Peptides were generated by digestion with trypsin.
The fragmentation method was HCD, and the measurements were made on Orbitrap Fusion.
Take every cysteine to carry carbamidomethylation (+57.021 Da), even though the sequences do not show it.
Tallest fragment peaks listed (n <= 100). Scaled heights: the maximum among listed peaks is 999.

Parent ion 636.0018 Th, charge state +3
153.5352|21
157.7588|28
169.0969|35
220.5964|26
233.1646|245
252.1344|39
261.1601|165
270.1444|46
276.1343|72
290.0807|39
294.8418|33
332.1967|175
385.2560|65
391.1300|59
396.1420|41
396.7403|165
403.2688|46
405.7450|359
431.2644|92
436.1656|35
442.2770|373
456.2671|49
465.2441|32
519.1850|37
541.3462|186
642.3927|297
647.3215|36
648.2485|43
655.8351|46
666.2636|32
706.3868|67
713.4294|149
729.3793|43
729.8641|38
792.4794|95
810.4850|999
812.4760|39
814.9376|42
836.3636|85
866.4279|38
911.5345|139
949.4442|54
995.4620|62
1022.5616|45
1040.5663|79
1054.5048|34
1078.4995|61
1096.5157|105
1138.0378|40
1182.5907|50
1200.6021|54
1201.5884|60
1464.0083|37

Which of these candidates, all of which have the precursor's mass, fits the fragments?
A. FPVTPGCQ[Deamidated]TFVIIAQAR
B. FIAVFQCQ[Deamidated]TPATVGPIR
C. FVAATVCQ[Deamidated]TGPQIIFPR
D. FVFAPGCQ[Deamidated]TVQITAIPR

B (FIAVFQCQ[Deamidated]TPATVGPIR). Per candidate, the matched b and y ions number 0 for A, 18 for B, 0 for C and 2 for D.

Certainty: 0.99
Ions assigned: internal PA 169.10, a2 233.16, internal TPA-H2O 252.13, b2 261.16, internal TPA 270.14, internal FQ 276.13, internal CQ[Deamidated] 290.08, b3 332.20, y3 385.26, internal CQ[Deamidated]T 391.13, y8-H2O²⁺ 396.74, a4 403.27, y8²⁺ 405.75, b4 431.26, internal FQC 436.17, y4 442.28, y9²⁺ 456.27, internal QCQ[Deamidated]T 519.19, y5 541.35, y6 642.39, y12-H2O²⁺ 655.84, b6 706.39, y7 713.43, y13-NH3²⁺ 729.86, y8-H2O 792.48, y8 810.49, b7 866.43, y9 911.53, b8 995.46, y10-H2O 1022.56, y10 1040.57, b9-H2O 1078.50, b9 1096.52, y11-H2O 1182.59, y11 1200.60